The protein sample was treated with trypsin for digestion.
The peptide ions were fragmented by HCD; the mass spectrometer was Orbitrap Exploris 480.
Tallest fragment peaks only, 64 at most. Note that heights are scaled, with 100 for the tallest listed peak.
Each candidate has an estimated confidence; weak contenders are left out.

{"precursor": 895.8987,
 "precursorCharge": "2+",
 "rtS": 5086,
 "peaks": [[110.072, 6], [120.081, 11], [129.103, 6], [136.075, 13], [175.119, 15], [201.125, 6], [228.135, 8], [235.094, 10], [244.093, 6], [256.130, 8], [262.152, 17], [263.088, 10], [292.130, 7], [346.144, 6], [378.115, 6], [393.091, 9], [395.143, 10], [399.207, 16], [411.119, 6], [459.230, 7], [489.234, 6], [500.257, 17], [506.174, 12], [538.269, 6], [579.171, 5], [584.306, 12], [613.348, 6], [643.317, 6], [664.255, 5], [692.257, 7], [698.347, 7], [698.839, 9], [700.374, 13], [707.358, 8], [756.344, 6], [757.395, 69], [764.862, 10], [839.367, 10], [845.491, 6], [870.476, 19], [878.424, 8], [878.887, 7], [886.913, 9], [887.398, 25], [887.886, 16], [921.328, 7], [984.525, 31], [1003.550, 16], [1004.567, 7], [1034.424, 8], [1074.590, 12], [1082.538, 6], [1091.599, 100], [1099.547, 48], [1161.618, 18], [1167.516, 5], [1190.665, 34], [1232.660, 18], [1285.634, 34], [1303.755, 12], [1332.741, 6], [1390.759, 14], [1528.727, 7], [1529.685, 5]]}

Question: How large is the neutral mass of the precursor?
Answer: In daltons, 1789.783, from (m/z − 1.00728) × 2.

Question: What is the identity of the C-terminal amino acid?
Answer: It is arginine (R).

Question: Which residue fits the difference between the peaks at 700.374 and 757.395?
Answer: A gap of 57.021 fits glycine (G), residue mass 57.021.

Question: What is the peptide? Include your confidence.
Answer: IC(mmts)DQWDNLGSLTHSR - very strong, 99%

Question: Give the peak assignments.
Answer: 757.395 -> y7 | 1099.547 -> y10 | 1285.634 -> y11 | 984.525 -> y9 | 887.398 -> precursor-NH3^2 | 870.476 -> y8 | 500.257 -> y4 | 262.152 -> y2 | 399.207 -> y3 | 175.119 -> y1 | 700.374 -> y6 | 506.174 -> b4 | 839.367 -> y14^2 | 764.862 -> y13^2 | 235.094 -> a2 | 263.088 -> b2 | 698.839 -> y12-NH3^2 | 886.913 -> precursor-H2O^2 | 393.091 -> C(mmts)DQ internal | 707.358 -> y12^2 | 228.135 -> NL internal | 1034.424 -> b8 | 692.257 -> b5 | 921.328 -> b7 | 1528.727 -> y13 | 698.347 -> y12-H2O^2 | 613.348 -> y5 | 1082.538 -> y10-NH3 | 643.317 -> y11^2 | 244.093 -> DQ internal | 378.115 -> b3 | 110.072 -> imm. H | 756.344 -> y13-NH3^2 | 201.125 -> SL internal | 664.255 -> a5 | 579.171 -> C(mmts)DQW internal

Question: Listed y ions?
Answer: y1, y2, y3, y4, y5, y6, y7, y8, y9, y10, y11, y12, y13 and y14.

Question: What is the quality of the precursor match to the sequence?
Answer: A theoretical m/z of 895.9011 puts the error at -2.6 ppm.